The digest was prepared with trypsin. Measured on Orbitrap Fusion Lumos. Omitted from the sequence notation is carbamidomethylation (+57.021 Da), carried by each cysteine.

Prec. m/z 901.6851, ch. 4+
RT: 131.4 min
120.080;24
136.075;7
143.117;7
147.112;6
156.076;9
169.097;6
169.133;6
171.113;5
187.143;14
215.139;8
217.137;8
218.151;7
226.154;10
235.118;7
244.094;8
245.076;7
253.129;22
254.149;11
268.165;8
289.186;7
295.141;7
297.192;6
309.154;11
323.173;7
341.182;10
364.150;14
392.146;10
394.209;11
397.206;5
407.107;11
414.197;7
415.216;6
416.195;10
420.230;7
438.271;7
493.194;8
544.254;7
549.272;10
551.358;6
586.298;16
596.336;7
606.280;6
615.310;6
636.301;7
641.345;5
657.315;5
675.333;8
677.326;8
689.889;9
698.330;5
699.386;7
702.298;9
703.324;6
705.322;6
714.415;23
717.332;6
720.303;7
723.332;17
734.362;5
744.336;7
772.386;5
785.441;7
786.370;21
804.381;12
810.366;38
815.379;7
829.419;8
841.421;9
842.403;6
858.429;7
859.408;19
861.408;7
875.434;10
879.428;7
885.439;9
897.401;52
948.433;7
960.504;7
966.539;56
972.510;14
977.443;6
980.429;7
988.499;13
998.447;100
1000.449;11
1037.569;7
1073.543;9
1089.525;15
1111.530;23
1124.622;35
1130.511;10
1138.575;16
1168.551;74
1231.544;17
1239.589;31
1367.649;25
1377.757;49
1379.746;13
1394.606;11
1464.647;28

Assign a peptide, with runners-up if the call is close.
- LM[Oxidation]EATLEAITFDELVGIQDMGAAGLTSSSSEMAAK (95%)

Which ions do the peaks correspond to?
120.080 [imm F], 147.112 [y1], 218.151 [y2], 289.186 [y3], 364.150 [int. TFD], 392.146 [int. FDE], 397.206 [b4-CH4SO], 414.197 [int. GIQD], 415.216 [int. EATL], 420.230 [y4], 493.194 [int. TFDE], 544.254 [b5-H2O], 549.272 [y5], 636.301 [y6], 657.315 [b6-H2O], 675.333 [b6], 705.322 [y7-H2O], 723.332 [y7], 786.370 [b7-H2O], 804.381 [b7], 810.366 [y8], 875.434 [b8], 897.401 [y9], 960.504 [a9], 980.429 [y10-H2O], 988.499 [b9], 998.447 [y10], 1111.530 [y11], 1168.551 [y12], 1239.589 [y13], 1367.649 [y15]

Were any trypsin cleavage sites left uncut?
No missed sites.

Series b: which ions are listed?
b6, b7, b8 and b9.

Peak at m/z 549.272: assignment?
The peak at m/z 549.272 is assigned to y5, which represents the last 5 residues (EMAAK), charge 1+.